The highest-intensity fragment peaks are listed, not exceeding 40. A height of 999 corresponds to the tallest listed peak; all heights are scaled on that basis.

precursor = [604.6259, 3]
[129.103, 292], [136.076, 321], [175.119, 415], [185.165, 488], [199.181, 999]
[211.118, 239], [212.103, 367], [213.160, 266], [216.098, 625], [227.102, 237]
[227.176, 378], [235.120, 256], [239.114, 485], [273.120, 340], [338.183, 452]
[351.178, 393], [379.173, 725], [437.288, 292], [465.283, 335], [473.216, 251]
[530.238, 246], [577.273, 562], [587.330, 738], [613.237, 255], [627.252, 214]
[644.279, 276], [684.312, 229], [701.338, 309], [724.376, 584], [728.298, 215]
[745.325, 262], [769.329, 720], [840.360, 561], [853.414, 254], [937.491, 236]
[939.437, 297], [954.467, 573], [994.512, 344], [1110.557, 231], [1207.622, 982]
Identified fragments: Y immonium = 136.076 | y1 = 175.119 | a2 = 185.165 | b2 = 213.160 | y2 = 338.183 | y4 = 613.237 | y6 = 769.329 | y7 = 840.360 | y8 = 939.437
Ranking: {"IVAEDPFTVAGVC(+57.02)DYR": 0.90}
Mods: carbamidomethylation on C13
Elemental formula: C80H122N20O26S
Precursor mass error: -0.1 ppm
Cleavages seen: 7 of 15
Protein: YciI-like protein (SRIMR7_06095, A0ABY3YWJ1)
Residues: 65-80

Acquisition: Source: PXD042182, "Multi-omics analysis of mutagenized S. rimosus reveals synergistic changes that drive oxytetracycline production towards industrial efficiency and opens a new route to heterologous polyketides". The analysed material came from Streptomyces rimosus subsp. rimosus. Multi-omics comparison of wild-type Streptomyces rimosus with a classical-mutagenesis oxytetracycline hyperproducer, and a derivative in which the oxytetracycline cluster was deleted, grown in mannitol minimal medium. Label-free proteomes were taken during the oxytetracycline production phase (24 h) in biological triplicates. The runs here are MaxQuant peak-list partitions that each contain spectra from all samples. Recorded for this sample: material: cells. For digestion, trypsin was used. Spectra from Q Exactive HF. Where isotope peaks gave a fragment's charge, it was converted to its singly charged m/z.